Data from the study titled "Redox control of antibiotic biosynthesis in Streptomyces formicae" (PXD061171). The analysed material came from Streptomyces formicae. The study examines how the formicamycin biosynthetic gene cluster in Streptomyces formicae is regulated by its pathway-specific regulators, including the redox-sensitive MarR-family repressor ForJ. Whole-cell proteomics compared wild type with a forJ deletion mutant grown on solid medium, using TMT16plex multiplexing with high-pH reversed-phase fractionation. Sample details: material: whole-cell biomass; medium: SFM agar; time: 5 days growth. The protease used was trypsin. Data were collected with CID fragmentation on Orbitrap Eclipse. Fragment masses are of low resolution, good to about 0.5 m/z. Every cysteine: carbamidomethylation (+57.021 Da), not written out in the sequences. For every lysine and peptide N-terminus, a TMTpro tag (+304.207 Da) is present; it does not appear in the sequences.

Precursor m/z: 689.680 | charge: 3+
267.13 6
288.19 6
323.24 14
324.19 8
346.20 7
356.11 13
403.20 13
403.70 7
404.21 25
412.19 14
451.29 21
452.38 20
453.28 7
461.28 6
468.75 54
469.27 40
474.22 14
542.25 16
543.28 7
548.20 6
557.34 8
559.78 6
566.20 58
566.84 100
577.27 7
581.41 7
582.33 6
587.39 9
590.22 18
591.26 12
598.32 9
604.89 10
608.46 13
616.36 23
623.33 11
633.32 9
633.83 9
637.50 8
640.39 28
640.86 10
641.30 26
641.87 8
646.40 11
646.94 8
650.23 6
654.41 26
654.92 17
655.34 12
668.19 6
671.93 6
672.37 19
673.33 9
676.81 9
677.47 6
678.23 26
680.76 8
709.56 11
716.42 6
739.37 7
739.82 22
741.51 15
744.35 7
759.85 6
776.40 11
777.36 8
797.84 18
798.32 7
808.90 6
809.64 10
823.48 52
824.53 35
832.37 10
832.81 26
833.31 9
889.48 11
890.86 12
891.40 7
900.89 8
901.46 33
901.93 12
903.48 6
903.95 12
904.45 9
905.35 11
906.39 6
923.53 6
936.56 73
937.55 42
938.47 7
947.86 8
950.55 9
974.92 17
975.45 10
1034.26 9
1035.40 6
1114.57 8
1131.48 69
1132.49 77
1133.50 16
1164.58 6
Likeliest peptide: VGFTNLPEEWWHFT
Assignment confidence: confident
PTMs: only the fixed ones | Formula: C94[13C]7H136N20[15N]2O25 | Bonds covered: 10 of 13 | Protein's organism: Streptomyces formicae | Cleavage: one end was not made by the enzyme
Peak identities:
  267.13 y2
  404.21 y3
  461.28 b2
  468.75 b6++
  566.20 y8++
  590.22 y4
  608.46 b3
  637.50 b9-H2O++
  646.40 b9++
  709.56 b4
  739.37 b10++
  776.40 y5
  823.48 b5
  824.53 b5 isotope
  832.37 y13++ or b11++
  901.46 b12++
  905.35 y6
  906.39 y6 isotope
  936.56 b6
  937.55 b6 isotope
  1131.48 y8